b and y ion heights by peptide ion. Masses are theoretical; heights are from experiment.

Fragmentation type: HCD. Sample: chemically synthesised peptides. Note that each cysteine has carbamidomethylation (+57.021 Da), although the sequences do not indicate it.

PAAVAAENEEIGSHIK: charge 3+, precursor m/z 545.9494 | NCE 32
147.113;22 (y1) / 169.097;43 (b2) / 199.132;1 (y3++) / 240.134;57 (b3) / 242.648;1 (y4++) / 260.197;12 (y2) / 271.158;5 (y5++) / 327.700;11 (y6++) /
339.203;42 (b4) / 392.222;3 (y7++) / 397.256;12 (y3) / 410.240;50 (b5) / 456.743;1 (y8++) / 481.277;43 (b6) / 484.288;13 (y4) / 513.764;3 (y9++) /
541.309;100 (y5) / 578.286;1 (y10++) / 610.320;30 (b7) / 613.804;5 (y11++) / 649.323;5 (y12++) / 654.393;67 (y6) / 688.826;1 (b14++) / 698.857;2 (y13++) /
724.362;15 (b8) / 734.376;3 (y14++) / 745.368;1 (b15++) / 769.894;1 (y15++) / 783.436;35 (y7) / 853.405;16 (b9) / 912.479;16 (y8) / 982.448;7 (b10) /
1026.521;14 (y9) / 1155.564;6 (y10) / 1226.601;6 (y11) / 1239.585;1 (b13) / 1297.638;4 (y12) / 1396.707;1 (y13)

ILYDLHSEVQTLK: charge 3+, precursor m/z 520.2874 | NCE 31
147.113;51 (y1) / 181.126;1 (y3++) / 227.175;33 (b2) / 260.197;15 (y2) / 359.211;1 (y6++) / 361.245;17 (y3) / 471.256;48 (y8++) / 489.303;5 (y4) /
505.266;4 (b4) / 527.798;40 (y9++) / 585.312;20 (y10++) / 588.372;5 (y5) / 666.843;100 (y11++) / 717.414;8 (y6) / 723.385;31 (y12++) / 804.446;63 (y7) /
941.505;22 (y8) / 971.483;1 (b8) / 1054.589;7 (y9) / 1169.616;5 (y10) / 1332.679;1 (y11)

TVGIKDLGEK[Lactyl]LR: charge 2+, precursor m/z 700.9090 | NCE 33
175.119;20 (y1) / 201.123;16 (b2) / 258.145;17 (b3) / 288.203;3 (y2) / 371.229;10 (b4) / 394.237;3 (y6++) / 614.351;15 (b6) / 674.383;67 (y5) /
787.467;100 (y6)

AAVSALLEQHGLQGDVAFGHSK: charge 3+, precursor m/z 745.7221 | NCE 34
143.081;55 (b2) / 147.113;10 (y1) / 234.145;21 (y2) / 242.150;39 (b3) / 288.150;3 (y5++) / 329.182;21 (b4) / 371.204;22 (y3) / 400.219;17 (b5) /
428.225;47 (y4) / 513.303;12 (b6) / 575.294;39 (y5) / 646.331;42 (y6) / 676.839;38 (y13++) / 740.868;5 (y14++) / 745.399;62 (y7) / 805.390;32 (y15++) /
860.426;10 (y8) / 861.932;60 (y16++) / 917.448;58 (y9) / 918.474;74 (y17++) / 953.992;36 (y18++) / 997.508;100 (y19++) / 1045.506;26 (y10) / 1047.042;19 (y20++) /
1077.569;16 (b11) / 1082.561;3 (y21++) / 1158.590;16 (y11) / 1190.653;8 (b12) / 1215.612;78 (y12) / 1352.671;37 (y13) / 1480.729;6 (y14) / 1609.772;8 (y15)

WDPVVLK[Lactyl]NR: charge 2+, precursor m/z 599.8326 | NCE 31
175.119;74 (y1) / 289.162;9 (y2) / 302.114;25 (b2) / 351.219;2 (y5++) / 399.166;1 (b3) / 449.279;73 (y7++) / 489.278;40 (y3) / 498.235;6 (b4) /
602.362;56 (y4) / 701.430;100 (y5) / 800.499;38 (y6) / 897.552;86 (y7) / 1012.579;13 (y8)

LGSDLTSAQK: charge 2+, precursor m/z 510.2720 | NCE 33
147.113;13 (y1) / 171.113;35 (b2) / 258.145;16 (b3) / 275.171;12 (y2) / 346.208;13 (y3) / 373.172;12 (b4) / 433.241;28 (y4) / 486.256;2 (b5) /
534.288;48 (y5) / 647.372;32 (y6) / 745.373;2 (b8) / 762.399;21 (y7) / 849.431;45 (y8) / 906.453;100 (y9)

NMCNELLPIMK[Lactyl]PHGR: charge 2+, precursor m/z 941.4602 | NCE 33
175.119;12 (y1) / 232.140;8 (y2) / 466.252;21 (y4) / 666.368;4 (y5) / 797.409;8 (y6) / 910.493;5 (y7) / 1007.545;100 (y8) / 1120.630;21 (y9) /
1233.714;14 (y10) / 1362.756;6 (y11) / 1476.799;6 (y12)

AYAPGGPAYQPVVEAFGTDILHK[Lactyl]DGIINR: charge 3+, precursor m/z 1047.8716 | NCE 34
175.119;21 (y1) / 235.108;47 (b2) / 289.162;10 (y2) / 306.145;6 (b3) / 402.246;13 (y3) / 403.198;2 (b4) / 460.219;15 (b5) / 512.780;15 (y8++) /
515.330;3 (y4) / 517.241;9 (b6) / 569.322;3 (y9++) / 572.352;100 (y5) / 614.293;4 (b7) / 625.864;3 (y10++) / 683.378;1 (y11++) / 685.330;2 (b8) /
687.378;31 (y6) / 733.902;3 (y12++) / 762.412;3 (y13++) / 835.947;5 (y14++) / 848.394;1 (b9) / 871.465;7 (y15++) / 887.495;43 (y7) / 935.987;6 (y16++) /
985.521;5 (y17++) / 1024.553;60 (y8) / 1035.055;2 (y18++) / 1083.581;21 (y19++) / 1137.637;35 (y9) / 1147.611;3 (y20++) / 1250.722;25 (y10) / 1365.749;13 (y11) /
1466.796;10 (y12) / 1523.818;31 (y13) / 1670.886;18 (y14) / 1741.923;12 (y15) / 1870.966;9 (y16) / 1970.034;5 (y17)

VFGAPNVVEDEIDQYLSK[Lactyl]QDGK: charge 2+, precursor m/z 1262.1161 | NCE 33
147.113;7 (y1) / 204.134;19 (y2) / 247.144;21 (b2) / 304.166;79 (b3) / 319.161;29 (y3) / 375.203;17 (b4) / 447.220;29 (y4) / 472.255;52 (b5) /
586.298;14 (b6) / 647.336;42 (y5) / 685.367;18 (b7) / 734.368;100 (y6) / 784.435;4 (b8) / 847.452;48 (y7) / 1010.515;43 (y8) / 1028.505;4 (b10) /
1075.018;13 (y18++) / 1138.574;25 (y9) / 1253.601;49 (y10) / 1366.685;20 (y11) / 1495.728;13 (y12) / 1610.754;23 (y13) / 1739.797;31 (y14) / 1838.865;21 (y15) /
1937.934;5 (y16)